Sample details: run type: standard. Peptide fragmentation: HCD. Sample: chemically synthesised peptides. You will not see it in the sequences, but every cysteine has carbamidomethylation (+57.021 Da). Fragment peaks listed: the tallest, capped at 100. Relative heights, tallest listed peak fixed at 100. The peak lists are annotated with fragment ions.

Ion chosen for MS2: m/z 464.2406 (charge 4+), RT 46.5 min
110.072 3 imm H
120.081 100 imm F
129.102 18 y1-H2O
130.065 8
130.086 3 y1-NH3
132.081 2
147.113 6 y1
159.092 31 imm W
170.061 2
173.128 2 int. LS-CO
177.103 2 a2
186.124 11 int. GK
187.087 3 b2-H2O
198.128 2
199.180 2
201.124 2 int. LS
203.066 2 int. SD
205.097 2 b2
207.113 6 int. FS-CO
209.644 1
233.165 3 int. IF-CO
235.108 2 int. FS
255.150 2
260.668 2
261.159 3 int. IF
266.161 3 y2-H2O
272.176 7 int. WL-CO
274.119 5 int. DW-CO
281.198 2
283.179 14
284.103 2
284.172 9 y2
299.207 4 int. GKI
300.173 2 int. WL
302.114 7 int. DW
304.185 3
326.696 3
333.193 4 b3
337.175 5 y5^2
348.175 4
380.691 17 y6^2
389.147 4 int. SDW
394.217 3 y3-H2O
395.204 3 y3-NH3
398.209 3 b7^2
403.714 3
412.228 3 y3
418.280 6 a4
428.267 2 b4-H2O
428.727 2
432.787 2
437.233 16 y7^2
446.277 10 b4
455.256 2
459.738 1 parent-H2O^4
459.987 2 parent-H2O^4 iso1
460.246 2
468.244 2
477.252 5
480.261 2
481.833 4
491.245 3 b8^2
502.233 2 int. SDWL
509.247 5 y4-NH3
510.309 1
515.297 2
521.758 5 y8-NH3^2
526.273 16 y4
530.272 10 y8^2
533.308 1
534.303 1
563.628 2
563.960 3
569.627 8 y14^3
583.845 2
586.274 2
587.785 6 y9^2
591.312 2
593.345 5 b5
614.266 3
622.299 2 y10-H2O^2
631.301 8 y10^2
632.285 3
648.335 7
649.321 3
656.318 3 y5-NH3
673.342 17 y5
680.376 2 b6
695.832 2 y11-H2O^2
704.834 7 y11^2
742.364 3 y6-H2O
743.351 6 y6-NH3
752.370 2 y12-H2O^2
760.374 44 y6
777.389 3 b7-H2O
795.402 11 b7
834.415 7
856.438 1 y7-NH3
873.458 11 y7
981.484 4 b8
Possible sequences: {"FGKIFSDWLSFNQHK": "99%"}
Formula: C89H124N22O22
Share of listed intensity explained: 82%
Cleavages seen: 14 of 14
Stretches of unproven order: none